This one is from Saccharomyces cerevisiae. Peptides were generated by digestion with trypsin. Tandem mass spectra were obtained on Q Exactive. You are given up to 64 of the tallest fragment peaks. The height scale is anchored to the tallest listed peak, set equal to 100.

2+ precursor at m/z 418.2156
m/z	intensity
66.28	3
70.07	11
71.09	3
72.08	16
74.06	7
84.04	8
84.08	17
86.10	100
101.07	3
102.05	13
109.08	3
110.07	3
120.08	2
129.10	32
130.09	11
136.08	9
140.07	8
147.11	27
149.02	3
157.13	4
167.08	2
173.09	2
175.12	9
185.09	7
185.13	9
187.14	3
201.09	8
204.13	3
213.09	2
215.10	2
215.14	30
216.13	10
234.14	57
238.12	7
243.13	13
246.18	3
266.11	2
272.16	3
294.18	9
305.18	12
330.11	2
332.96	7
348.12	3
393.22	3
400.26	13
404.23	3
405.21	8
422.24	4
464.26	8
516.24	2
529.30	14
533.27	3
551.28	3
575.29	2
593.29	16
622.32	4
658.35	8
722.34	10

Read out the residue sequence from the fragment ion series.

The precursor has m/z 418.2156 and charge 2+, which gives a neutral mass of 834.417 Da.

Take water plus a proton (19.018) as the start and read the y series from the C-terminus:
y1 147.11: +128.09 = K
y2 246.18: +99.07 = V
y3 393.22: +147.04 = M(+15.99)
y4 464.26: +71.04 = A
y5 593.29: +129.03 = E
y6 722.34: +129.05 = E
Remaining mass between the last y ion and MH+: 113.08 = L/I

The peptide LEEAM[+15.9949]VK is the match, with a theoretical mass of 834.416 Da. Note that the steps do not separate L from I.

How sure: 99%
Annotated peaks:
m/z 72.08: imm(V)
m/z 84.04: imm(E-H2O)
m/z 84.08: imm(K-NH3)
m/z 86.10: imm(L/I)
m/z 102.05: imm(E)
m/z 129.10: y(1)-H2O
m/z 130.09: y(1)-NH3
m/z 147.11: y(1)
m/z 173.09: int EA-CO
m/z 201.09: int EA
m/z 215.14: a(2)
m/z 243.13: b(2)
m/z 246.18: y(2)
m/z 348.12: int EAM[+15.9949]
m/z 393.22: y(3)
m/z 400.26: y(4)-CH4SO
m/z 464.26: y(4)
m/z 529.30: y(5)-CH4SO
m/z 575.29: y(5)-H2O
m/z 593.29: y(5)
m/z 658.35: y(6)-CH4SO
m/z 722.34: y(6)